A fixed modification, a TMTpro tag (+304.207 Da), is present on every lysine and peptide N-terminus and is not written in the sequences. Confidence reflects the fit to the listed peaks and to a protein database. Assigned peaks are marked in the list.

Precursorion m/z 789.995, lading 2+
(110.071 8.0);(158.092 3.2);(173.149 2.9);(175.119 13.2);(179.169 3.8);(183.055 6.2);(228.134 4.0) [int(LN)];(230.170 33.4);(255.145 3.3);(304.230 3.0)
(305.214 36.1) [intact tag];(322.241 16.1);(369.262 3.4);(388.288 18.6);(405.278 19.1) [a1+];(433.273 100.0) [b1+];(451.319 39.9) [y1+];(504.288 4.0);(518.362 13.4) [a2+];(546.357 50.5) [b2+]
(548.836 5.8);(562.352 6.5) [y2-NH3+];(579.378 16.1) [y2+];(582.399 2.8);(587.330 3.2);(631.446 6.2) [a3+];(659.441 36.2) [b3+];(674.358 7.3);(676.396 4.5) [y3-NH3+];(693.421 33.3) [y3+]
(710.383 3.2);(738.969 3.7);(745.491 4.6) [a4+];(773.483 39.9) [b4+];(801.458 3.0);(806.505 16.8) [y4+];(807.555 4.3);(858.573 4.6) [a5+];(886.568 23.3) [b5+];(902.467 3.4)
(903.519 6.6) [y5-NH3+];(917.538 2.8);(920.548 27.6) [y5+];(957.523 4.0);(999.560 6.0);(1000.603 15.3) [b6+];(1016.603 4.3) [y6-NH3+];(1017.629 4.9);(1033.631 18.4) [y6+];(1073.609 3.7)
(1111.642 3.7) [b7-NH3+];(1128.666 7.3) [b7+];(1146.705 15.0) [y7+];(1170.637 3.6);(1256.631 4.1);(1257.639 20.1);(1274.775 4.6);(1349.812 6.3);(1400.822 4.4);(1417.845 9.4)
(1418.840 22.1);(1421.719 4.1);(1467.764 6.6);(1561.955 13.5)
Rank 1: QILNLNQK
Confidence: secure
PTMs: only the fixed ones; Chemical formula: C58[13C]14H125N15[15N]4O19; Cleavages seen: 7 of 7; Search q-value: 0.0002; Source protein: Nesprin-2 (Syne2, Q6ZWQ0); Taxon: Mus musculus; Precursor neutral mass: 1577.975 Da; Residues the ladder does not order: none

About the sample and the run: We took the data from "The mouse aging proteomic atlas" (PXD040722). The sample derives from Mus musculus. Enzyme used for proteolysis: trypsin. MS instrument: Orbitrap Fusion Lumos.